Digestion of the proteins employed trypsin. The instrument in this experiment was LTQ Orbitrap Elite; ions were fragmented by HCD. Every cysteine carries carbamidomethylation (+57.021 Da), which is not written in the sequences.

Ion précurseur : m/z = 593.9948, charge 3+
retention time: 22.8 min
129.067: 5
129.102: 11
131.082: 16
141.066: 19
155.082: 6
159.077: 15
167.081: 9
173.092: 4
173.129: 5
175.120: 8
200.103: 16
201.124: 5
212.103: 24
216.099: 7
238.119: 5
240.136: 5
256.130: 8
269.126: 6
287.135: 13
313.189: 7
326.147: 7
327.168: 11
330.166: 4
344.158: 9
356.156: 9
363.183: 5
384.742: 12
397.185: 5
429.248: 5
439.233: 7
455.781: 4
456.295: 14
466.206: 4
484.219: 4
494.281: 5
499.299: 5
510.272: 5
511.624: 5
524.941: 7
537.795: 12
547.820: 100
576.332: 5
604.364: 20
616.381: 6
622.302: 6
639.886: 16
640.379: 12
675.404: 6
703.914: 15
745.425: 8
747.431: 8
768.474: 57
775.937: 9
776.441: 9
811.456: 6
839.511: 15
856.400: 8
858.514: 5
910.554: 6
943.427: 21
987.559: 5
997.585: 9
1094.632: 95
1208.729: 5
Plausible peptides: {"GTAGSGAALPSAAPSKPALR": "99%"}
PTMs: none
Molecular formula: C76H130N24O25
Calculated mass: 1778.9639 Da
Error: -0.7 ppm
Measured neutral mass: 1778.963 Da
Residues whose order the peaks leave open: G1-T2, P14-K16, P17-L19
Explained peaks: 129.067: int AG; 131.082: a2; 141.066: b2-18; 155.082: int TA-18; 159.077: b2; 173.092: int TA; 175.120: y1; 200.103: int GAA; 212.103: b3-18; 216.099: int AGS; 238.119: int PSA-18; 240.136: int AAP; 256.130: int PSA; 269.126: b4-18; 287.135: b4; 313.189: int PSK; 327.168: int PSAA; 356.156: b5-18; 384.742: y7^2+; 455.781: y9^2+; 456.295: y4; 484.219: b7-18; 499.299: y10^2+; 547.820: y11^2+; 604.364: y12^2+; 639.886: y13^2+; 675.404: y14^2+; 703.914: y15^2+; 747.431: y16^2+; 768.474: y7; 775.937: y17^2+; 776.441: y17^2+ isotope; 811.456: y18^2+; 839.511: y8; 910.554: y9; 997.585: y10; 1094.632: y11